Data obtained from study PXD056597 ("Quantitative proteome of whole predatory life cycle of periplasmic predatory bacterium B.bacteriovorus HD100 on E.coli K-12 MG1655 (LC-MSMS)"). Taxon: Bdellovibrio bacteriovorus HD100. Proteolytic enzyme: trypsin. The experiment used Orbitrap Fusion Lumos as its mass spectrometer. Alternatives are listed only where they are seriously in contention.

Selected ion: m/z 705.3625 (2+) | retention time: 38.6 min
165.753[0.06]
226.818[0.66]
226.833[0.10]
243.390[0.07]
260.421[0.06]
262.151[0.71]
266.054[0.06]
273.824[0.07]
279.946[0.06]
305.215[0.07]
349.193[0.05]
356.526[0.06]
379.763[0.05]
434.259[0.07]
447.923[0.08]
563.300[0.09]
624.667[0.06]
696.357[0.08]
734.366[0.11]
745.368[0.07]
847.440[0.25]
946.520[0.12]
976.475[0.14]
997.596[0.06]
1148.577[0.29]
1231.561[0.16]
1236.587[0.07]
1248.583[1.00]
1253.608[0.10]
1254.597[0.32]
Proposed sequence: [TMTpro]-EEGGGLVSDSR
Confidence: 0.99
PTMs: a TMTpro tag on the N-terminus | Elemental formula: C51[13C]7H97N15[15N]2O23 | Theoretical neutral mass: 1408.7119 Da | Intensity explained: 37% | Protein's organism: Bdellovibrio bacteriovorus | Neutral mass: 1408.710 Da | Order taken from the database: S8-D9, S10-R11
Labelled peaks:
y2: 262.151
b9: 1148.577
b6: 847.440
y10: 976.475
b7: 946.520
b5: 734.366
b2: 563.300
parent-H2O²⁺: 696.357
b1: 434.259
intact tag: 305.215